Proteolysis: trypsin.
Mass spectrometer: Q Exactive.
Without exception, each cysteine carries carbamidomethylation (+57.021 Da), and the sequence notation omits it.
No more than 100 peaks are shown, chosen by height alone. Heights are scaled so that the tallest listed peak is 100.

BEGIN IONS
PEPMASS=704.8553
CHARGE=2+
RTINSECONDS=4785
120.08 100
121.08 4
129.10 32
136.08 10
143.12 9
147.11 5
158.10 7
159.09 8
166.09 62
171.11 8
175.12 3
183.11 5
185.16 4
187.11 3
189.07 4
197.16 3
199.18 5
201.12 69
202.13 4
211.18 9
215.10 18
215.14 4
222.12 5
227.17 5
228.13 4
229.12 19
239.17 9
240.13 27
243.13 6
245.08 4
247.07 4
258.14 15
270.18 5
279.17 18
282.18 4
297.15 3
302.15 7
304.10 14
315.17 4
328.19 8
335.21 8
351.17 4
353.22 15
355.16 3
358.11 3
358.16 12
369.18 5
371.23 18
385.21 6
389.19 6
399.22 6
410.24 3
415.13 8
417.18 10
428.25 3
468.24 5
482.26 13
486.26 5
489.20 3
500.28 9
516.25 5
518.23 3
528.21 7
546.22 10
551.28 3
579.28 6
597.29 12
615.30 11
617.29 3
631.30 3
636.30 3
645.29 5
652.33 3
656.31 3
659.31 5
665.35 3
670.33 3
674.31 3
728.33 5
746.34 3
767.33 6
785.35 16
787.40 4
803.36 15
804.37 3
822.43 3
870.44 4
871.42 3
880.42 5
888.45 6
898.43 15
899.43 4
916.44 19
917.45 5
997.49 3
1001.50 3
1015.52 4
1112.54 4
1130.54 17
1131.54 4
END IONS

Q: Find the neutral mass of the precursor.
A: (m/z − 1.00728) × 2 = 1407.696 Da.

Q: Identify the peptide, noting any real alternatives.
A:
- EKLEDMGLVDLF (prob. 0.99)

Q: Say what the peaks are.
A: y1 (166.09), y2 (279.17), b2 (258.14), b3 (371.23), b4 (500.28), b5 (615.30), b6 (746.34), b7 (803.36), b8 (916.44), b9 (1015.52), b10 (1130.54), b2-H2O (240.13), b3-H2O (353.22), b4-H2O (482.26), b5-H2O (597.29), b6-H2O (728.33), b7-H2O (785.35), b8-H2O (898.43), b10-H2O (1112.54), a8 (888.45), internal GL-CO (143.12), internal GL (171.11), internal VD-CO (187.11), internal MG (189.07), internal DL-CO (201.12), internal VD (215.10), internal LE-CO (215.14), internal DL (229.12), internal LE (243.13), internal ED (245.08), internal DM (247.07), internal GLV (270.18), internal MGL (302.15), internal DMG (304.10), internal LVD (328.19), internal LED (358.16), internal GLVD (385.21), internal DMGL (417.18), internal KLED (486.26), internal LEDM (489.20), F immonium (120.08), F immonium M+1 (121.08), internal DL-CO M+1 (202.13), b7 M+1 (804.37), b8-H2O M+1 (899.43), b8 M+1 (917.45), b10 M+1 (1131.54)

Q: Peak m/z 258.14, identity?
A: The peak at m/z 258.14 comes from b2, that is, the first 2 residues (EK), charge 1+.

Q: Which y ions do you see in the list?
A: y1 and y2.